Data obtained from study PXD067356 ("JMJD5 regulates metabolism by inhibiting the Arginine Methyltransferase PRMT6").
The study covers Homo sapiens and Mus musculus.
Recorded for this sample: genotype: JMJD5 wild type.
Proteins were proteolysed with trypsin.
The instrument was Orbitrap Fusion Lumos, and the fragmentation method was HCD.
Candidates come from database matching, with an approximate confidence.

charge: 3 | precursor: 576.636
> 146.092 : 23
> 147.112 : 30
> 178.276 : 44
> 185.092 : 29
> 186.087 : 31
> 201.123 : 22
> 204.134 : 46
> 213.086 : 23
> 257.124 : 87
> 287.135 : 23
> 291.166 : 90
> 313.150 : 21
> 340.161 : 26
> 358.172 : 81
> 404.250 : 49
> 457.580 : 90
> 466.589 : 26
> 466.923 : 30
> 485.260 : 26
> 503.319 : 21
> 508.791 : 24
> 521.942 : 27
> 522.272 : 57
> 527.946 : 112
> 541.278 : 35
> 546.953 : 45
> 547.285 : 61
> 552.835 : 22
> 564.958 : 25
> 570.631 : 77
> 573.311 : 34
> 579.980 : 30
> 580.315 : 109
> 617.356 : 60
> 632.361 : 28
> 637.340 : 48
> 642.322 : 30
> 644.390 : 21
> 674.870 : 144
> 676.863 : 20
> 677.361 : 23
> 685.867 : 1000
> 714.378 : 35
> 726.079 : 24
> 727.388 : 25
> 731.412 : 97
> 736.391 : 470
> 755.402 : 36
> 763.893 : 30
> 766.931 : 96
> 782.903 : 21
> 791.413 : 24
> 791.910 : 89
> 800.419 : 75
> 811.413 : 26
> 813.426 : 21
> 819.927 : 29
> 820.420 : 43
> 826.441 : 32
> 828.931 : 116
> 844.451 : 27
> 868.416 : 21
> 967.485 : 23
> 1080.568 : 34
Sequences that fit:
* AGQTPQERVEEVLSGK [0.99]
Modifications: none
Formula: C72H122N22O27
Calculated mass: 1726.8850 Da
Intensity explained: 63%
Protein: Fatty acyl-CoA reductase 1 (FAR1, Q8WVX9)
Position in protein: 48-63
Annotated peaks:
y12++ 685.87
y13++ 736.39
y15++ 828.93
y3 291.17
y14-NH3++ 791.91
b3 257.12
b4 358.17
p-H2O+++ 570.63
y14++ 800.42
y4 404.25
y11++ 637.34
y2 204.13
y15-NH3++ 820.42
y10++ 573.31
internal GQ 186.09
y1 147.11
y15-H2O++ 819.93
y6 632.36
b4-H2O 340.16
y13-H2O++ 727.39
y14-H2O++ 791.41
y9++ 508.79
y12-H2O++ 13C 677.36
b9 967.49
internal GQT 287.14
internal LS 201.12
y5 503.32
y12-H2O++ 676.86